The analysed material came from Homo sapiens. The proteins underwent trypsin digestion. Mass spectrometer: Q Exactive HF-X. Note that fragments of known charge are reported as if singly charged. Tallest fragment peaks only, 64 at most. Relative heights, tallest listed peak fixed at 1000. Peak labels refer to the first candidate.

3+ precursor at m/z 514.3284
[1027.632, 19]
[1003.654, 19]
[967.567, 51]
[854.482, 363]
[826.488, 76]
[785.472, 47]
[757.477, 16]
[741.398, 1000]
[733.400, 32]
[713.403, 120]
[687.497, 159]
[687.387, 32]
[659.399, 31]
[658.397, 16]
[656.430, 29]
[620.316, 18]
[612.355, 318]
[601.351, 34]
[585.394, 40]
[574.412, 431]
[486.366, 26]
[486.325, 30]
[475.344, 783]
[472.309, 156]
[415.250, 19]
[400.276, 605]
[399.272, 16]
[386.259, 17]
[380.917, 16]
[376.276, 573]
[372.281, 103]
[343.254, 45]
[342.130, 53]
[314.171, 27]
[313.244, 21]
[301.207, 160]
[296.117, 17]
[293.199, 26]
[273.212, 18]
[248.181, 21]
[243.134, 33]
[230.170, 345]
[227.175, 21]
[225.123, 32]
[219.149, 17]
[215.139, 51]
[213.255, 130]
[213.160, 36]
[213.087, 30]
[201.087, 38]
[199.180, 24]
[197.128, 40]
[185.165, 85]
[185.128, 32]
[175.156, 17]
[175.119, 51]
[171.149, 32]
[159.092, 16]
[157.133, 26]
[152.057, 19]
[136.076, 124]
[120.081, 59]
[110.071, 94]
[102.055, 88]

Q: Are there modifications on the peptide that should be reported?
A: Yes. What should be reported: a TMT 6/10/11-plex tag on the N-terminus and a TMT 6/10/11-plex tag on K10.

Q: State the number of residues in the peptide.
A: Number of residues: 10.

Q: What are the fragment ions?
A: 741.398: b5; 475.344: y2; 400.276: b2; 376.276: y1; 574.412: y3; 854.482: b6; 230.170: cleaved tag; 612.355: b4; 301.207: b1; 687.497: y4; 713.403: a5; 372.281: a2; 102.055: Imm-E; 185.165: int LV-CO; 826.488: a6; 342.130: int PDE; 967.567: b7; 215.139: int EI-CO; 197.128: int VP; 213.160: int LV; 243.134: int EI; 225.123: int EI-H2O; 213.087: int PD; 199.180: int IL-CO; 227.175: int IL; 1027.632: y7-NH3; 273.212: a1

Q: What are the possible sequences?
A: [+229.1629]-AVPDEILVVK[+229.1629]
How sure: 99%